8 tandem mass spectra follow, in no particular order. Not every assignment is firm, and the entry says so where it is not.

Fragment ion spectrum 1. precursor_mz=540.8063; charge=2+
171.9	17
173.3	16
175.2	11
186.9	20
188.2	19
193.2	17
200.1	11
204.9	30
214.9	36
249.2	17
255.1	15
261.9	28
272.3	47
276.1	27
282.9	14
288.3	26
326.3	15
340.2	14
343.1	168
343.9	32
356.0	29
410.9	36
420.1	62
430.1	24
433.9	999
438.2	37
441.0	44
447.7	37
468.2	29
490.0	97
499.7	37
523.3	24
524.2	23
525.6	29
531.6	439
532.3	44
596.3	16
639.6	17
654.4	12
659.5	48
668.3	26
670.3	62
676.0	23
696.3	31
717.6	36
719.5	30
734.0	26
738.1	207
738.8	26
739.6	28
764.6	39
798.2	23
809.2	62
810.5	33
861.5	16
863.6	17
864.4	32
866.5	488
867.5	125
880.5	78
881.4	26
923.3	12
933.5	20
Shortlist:
- AE[Methyl]PVEVVAPR, very likely
Identified fragments: 343.1 (y3 +APR); 670.3 (y6 +EVV); 866.5 (y8 +PV); 433.9 (y8++); 214.9 (b2 +AE[Methyl]); 738.1 (b7); 809.2 (b8 +A); 186.9 (a2); 531.6 (p-H2O++); 867.5 (y8 isotope)

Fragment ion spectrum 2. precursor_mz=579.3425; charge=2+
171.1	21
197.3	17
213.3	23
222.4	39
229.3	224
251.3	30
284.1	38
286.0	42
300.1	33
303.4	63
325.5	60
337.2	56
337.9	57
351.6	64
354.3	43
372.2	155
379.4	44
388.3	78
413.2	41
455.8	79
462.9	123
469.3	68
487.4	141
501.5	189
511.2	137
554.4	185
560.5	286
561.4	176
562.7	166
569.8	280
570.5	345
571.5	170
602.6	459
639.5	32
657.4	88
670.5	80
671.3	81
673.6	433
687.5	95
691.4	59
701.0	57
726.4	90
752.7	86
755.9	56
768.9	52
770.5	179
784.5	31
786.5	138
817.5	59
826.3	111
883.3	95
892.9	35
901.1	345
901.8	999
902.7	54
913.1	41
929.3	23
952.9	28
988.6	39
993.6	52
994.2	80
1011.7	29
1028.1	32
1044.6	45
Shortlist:
- LE[Methyl]DLATLIQK, very likely
Identified fragments: 388.3 (y3 +IQK); 501.5 (y4 +L); 602.6 (y5 +T); 673.6 (y6 +A); 337.2 (y6++); 786.5 (y7 +L); 901.8 (y8 +D); 1044.6 (y9 +E[Methyl]); 372.2 (b3 +LE[Methyl]D); 657.4 (b6 +LAT); 770.5 (b7 +L); 1011.7 (b9 +IQ); 354.3 (b3-H2O); 639.5 (b6-H2O); 993.6 (b9-H2O); 229.3 (a2); 570.5 (p-H2O++); 902.7 (y8 isotope)

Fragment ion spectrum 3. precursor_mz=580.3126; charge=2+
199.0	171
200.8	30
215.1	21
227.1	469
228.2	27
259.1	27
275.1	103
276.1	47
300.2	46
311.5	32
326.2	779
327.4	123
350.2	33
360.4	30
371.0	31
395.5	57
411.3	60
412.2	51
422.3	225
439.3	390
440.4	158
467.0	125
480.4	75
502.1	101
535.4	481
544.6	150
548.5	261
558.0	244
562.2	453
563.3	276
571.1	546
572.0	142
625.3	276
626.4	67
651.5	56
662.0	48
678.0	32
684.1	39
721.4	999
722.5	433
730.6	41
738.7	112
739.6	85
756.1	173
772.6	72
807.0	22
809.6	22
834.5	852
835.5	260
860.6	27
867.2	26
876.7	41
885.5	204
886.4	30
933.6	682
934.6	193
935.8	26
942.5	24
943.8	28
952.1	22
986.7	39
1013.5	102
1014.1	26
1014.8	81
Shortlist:
- [Delta:H(2)C(2)]-AEVLWLM[Oxidation]GAK, likely
Identified fragments: 275.1 (y3 +GAK); 422.3 (y4 +M[Oxidation]); 535.4 (y5 +L); 721.4 (y6 +W); 834.5 (y7 +L); 933.6 (y8 +V); 227.1 (b2 +[Delta:H(2)C(2)]-AE); 326.2 (b3 +V); 439.3 (b4 +L); 625.3 (b5 +W); 885.5 (b7 +LM[Oxidation]); 942.5 (b8 +G); 1013.5 (b9 +A); 411.3 (a4); 571.1 (p-H2O++); 440.4 (b4 isotope); 626.4 (b5 isotope); 722.5 (y6 isotope); 835.5 (y7 isotope); 886.4 (b7 isotope); 934.6 (y8 isotope)

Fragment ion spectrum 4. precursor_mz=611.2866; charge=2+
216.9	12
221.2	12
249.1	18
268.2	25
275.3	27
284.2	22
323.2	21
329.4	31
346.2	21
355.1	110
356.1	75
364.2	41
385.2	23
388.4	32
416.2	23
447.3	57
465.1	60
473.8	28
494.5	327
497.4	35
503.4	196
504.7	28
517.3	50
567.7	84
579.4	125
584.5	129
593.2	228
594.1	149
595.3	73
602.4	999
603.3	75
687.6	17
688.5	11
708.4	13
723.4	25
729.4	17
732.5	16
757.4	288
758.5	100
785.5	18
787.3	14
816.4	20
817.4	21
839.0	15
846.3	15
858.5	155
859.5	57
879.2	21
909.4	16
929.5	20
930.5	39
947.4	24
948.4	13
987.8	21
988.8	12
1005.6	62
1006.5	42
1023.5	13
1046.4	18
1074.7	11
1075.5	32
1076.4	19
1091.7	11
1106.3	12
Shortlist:
- SEM[Oxidation]TPE[Methyl]ELQK, very likely
Identified fragments: 275.3 (y2 +QK); 388.4 (y3 +L); 517.3 (y4 +E); 757.4 (y6 +PE[Methyl]); 858.5 (y7 +T); 1005.6 (y8 +M[Oxidation]); 503.4 (y8++); 567.7 (y9++ +E); 364.2 (b3 +SEM[Oxidation]); 465.1 (b4 +T); 947.4 (b8); 1075.5 (b9 +Q); 494.5 (y8-H2O++); 346.2 (b3-H2O); 447.3 (b4-H2O); 602.4 (p-H2O++); 758.5 (y6 isotope); 859.5 (y7 isotope); 948.4 (b8 isotope); 1006.5 (y8 isotope); 1076.4 (b9 isotope)

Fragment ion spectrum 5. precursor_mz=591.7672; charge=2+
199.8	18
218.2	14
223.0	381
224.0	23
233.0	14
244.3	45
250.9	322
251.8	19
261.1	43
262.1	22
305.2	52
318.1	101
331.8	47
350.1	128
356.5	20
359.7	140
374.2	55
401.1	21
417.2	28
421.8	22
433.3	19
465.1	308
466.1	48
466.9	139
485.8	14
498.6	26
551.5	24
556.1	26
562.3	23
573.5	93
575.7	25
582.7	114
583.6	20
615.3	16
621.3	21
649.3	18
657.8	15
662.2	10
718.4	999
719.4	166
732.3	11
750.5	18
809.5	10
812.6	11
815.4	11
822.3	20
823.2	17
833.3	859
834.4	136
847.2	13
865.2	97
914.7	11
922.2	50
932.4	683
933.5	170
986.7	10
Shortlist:
- SYVDPSTDE[Methyl]R, very likely
Identified fragments: 318.1 (y2 +E[Methyl]R); 718.4 (y6); 359.7 (y6++); 833.3 (y7 +D); 417.2 (y7++); 932.4 (y8 +V); 466.9 (y8++); 250.9 (b2 +SY); 350.1 (b3 +V); 465.1 (b4 +D); 562.3 (b5 +P); 865.2 (b8 +STD); 223.0 (a2); 582.7 (p-H2O++); 466.1 (b4 isotope); 719.4 (y6 isotope); 834.4 (y7 isotope); 933.5 (y8 isotope)

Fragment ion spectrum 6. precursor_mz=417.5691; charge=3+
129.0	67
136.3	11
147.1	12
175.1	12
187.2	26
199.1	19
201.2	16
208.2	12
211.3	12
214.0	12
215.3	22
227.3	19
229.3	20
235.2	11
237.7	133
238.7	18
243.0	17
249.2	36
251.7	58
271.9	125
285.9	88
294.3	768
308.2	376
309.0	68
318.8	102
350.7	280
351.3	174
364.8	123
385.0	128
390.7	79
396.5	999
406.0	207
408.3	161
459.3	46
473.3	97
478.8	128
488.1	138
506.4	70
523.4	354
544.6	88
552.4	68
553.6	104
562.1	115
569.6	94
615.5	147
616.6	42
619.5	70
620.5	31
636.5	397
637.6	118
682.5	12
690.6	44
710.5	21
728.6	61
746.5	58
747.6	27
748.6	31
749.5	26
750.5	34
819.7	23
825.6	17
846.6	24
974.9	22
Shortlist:
- [Delta:H(2)C(2)]-HKPLLIDM[Oxidation]NK, likely
Identified fragments: 408.3 (y3 +M[Oxidation]NK); 523.4 (y4 +D); 636.5 (y5 +I); 318.8 (y5++); 544.6 (y9++); 251.7 (b4++); 615.5 (b5 +L); 308.2 (b5++); 728.6 (b6 +I); 364.8 (b6++); 710.5 (b6-H2O); 616.6 (b5 isotope); 637.6 (y5 isotope)

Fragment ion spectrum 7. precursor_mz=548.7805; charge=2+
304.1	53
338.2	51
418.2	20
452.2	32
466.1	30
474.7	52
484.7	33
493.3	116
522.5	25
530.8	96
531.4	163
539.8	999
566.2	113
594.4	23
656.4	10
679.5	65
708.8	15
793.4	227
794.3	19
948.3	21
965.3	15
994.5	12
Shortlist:
- LW[Trp->Kynurenin]NLNNYR, very likely
Identified fragments: 338.2 (y2 +YR); 452.2 (y3 +N); 566.2 (y4 +N); 679.5 (y5 +L); 793.4 (y6 +N); 304.1 (b2 +LW[Trp->Kynurenin]); 418.2 (b3 +N); 531.4 (b4 +L); 539.8 (p-H2O++); 794.3 (y6 isotope)

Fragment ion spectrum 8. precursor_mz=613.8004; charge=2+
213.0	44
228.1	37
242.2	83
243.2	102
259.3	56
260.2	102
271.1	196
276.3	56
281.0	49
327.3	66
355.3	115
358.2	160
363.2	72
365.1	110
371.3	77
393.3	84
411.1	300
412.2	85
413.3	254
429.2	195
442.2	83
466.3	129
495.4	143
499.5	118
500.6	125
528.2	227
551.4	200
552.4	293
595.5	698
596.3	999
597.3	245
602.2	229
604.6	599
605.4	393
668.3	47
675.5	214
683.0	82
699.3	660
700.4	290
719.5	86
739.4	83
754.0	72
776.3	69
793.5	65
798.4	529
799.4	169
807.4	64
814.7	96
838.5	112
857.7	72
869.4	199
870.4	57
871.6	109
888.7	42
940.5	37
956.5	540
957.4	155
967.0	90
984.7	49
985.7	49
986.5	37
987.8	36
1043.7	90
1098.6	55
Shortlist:
- [Delta:H(2)C(2)]-EDSAVFYELK, very likely
Identified fragments: 260.2 (y2 +LK); 552.4 (y4 +YE); 699.3 (y5 +F); 798.4 (y6 +V); 869.4 (y7 +A); 956.5 (y8 +S); 271.1 (b2 +[Delta:H(2)C(2)]-ED); 358.2 (b3 +S); 429.2 (b4 +A); 528.2 (b5 +V); 242.2 (y2-H2O); 371.3 (y3-H2O); 411.1 (b4-H2O); 243.2 (a2 or y2-NH3); 604.6 (p-H2O++); 412.2 (b4-H2O isotope); 700.4 (y5 isotope); 799.4 (y6 isotope); 870.4 (y7 isotope); 957.4 (y8 isotope)

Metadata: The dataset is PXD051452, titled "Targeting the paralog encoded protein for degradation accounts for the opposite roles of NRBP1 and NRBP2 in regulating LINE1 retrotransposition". Species: Homo sapiens. The protease here was trypsin. MS2 resolution: low (0.5 m/z tolerance).